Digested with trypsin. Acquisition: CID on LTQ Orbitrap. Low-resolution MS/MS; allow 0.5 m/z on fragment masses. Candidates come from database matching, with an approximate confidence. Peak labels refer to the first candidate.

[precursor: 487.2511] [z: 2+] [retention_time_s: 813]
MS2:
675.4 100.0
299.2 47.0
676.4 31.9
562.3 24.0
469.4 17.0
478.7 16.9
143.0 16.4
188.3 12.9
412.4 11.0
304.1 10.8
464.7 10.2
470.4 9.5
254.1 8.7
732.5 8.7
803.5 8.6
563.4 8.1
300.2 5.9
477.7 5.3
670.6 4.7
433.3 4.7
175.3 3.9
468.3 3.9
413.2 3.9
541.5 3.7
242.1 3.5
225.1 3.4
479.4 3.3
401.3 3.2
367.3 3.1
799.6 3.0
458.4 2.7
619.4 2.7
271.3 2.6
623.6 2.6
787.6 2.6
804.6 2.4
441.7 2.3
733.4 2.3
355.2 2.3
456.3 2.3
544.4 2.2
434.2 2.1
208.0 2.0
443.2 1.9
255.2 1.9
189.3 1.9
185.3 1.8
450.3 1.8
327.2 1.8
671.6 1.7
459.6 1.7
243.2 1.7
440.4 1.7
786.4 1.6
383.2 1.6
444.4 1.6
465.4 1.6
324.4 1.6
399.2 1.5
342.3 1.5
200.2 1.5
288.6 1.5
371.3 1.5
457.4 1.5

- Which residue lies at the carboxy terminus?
  Arginine [R].

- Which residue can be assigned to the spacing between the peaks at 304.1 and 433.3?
  The spacing of 129.2 matches glutamate (E), whose residue mass is 129.0.

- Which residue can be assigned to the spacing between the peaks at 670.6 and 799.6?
  A difference of 129.0 is observed; it matches glutamate (E), residue mass 129.0.

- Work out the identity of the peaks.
  175.3: y1 +R, 304.1: y2 +E, 433.3: y3 +E, 562.3: y4 +E, 675.4: y5 +L, 803.5: y6 +Q, 299.2: b2 +[Carbamidomethyl]-LQ, 412.4: b3 +L, 541.5: b4 +E, 670.6: b5 +E, 799.6: b6 +E, 544.4: y4-18, 143.0: a1, 271.3: a2, 413.2: b3 M+1, 563.4: y4 M+1, 671.6: b5 M+1, 676.4: y5 M+1, 804.6: y6 M+1

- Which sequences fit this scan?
  1) [Carbamidomethyl]-LQLEEER	0.90

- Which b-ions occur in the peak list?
  b2, b3, b4, b5 and b6.